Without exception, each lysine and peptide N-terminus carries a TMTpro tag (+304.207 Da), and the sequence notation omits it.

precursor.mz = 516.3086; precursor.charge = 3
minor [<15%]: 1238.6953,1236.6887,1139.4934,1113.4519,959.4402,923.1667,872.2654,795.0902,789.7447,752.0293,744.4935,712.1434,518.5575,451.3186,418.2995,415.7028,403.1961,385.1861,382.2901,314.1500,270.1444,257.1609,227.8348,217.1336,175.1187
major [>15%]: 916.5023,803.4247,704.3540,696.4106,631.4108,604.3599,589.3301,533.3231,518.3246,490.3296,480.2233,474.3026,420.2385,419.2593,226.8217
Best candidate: NVLLVDDSIVR
Confidence: high, 99%
Next best: none
Modified residues: only the fixed ones
Calculated monoisotopic mass: 1545.9051 Da
Precursor mass error: -0.7 ppm
Intensity explained: 42%
Cleavages seen: 8 of 10
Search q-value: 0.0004
Matched peaks: 518.32 b2; 631.41 b3; 704.35 y6; 419.26 b1; 803.42 y7; 589.33 y5; 490.33 a2; 474.30 y4; 916.50 y8; 744.49 b4; 175.12 y1; 257.16 y2-NH3

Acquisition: Protein digestion was performed with trypsin. Note that the instrument was Orbitrap Fusion Lumos.